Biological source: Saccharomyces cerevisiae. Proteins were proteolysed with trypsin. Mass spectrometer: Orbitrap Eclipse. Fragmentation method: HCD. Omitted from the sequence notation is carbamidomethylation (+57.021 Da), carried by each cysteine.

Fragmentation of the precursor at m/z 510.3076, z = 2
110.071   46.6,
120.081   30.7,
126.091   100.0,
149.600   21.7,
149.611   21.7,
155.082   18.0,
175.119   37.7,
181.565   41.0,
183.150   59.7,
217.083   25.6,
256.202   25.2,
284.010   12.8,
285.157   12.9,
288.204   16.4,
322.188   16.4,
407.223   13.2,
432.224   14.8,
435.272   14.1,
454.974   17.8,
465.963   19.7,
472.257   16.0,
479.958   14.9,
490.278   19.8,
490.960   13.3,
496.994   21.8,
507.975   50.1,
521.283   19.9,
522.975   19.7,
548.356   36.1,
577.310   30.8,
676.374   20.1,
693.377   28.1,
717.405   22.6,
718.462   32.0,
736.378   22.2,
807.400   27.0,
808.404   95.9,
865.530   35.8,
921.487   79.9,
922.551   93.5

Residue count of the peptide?
8 amino acid residues.

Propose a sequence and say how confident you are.
PGFK[Acetyl]LLFR
Estimated probability: 99%
Not ruled out: none found

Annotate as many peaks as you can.
120.081: immonium F; 126.091: immonium K(ac)-NH3; 155.082: b2; 175.119: y1; 322.188: y2; 435.272: y3; 472.257: b4; 548.356: y4; 718.462: y5; 865.530: y6; 922.551: y7

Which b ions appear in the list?
b2 and b4.

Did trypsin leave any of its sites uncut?
No missed cleavages.

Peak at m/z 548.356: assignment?
m/z 548.356 corresponds to y4, i.e. the last 4 residues (LLFR), charge 1+.